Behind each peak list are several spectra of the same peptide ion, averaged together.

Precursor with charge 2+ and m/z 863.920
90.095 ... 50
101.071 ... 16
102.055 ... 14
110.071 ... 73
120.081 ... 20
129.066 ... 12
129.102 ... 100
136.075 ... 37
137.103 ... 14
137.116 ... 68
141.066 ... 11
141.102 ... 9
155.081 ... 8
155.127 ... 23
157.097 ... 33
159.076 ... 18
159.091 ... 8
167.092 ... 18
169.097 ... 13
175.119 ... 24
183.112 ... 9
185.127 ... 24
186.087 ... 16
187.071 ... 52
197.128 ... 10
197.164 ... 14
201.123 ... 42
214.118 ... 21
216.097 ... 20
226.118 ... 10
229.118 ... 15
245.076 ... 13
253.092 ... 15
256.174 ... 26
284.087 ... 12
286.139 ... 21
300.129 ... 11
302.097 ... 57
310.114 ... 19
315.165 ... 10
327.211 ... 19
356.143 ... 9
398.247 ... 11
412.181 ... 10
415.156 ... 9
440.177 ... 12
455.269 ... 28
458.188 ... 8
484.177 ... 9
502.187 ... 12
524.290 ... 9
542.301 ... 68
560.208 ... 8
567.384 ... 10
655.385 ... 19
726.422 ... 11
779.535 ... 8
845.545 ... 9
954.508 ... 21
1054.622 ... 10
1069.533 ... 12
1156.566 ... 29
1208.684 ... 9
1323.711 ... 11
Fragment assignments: 129.102 a2 | 542.301 y6 | 137.116 y1-H2O | 302.097 int. GED | 157.097 b2 | 1156.566 y13 | 455.269 y5 | 256.174 y2 | 155.127 y1 | 286.139 int. VGE | 954.508 y11 | 214.118 b3 | 216.097 int. SGA | 327.211 y3 | 655.385 y7 | 102.055 imm(E) | 1069.533 y12 | 440.177 b5-H2O | 284.087 int. GED-H2O | 726.422 y8 | 398.247 y4 | 300.129 int. GGNA | 524.290 y6-H2O | 458.188 b5
Suggested sequence: GVGEDISDGGNAISGAATK[Label:13C(6)15N(2)], 99%
Chemical formula: C63[13C]6H115N19[15N]2O30
Intensity explained: 48%

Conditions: Organism(s): Escherichia coli. The spectra were recorded with HCD fragmentation.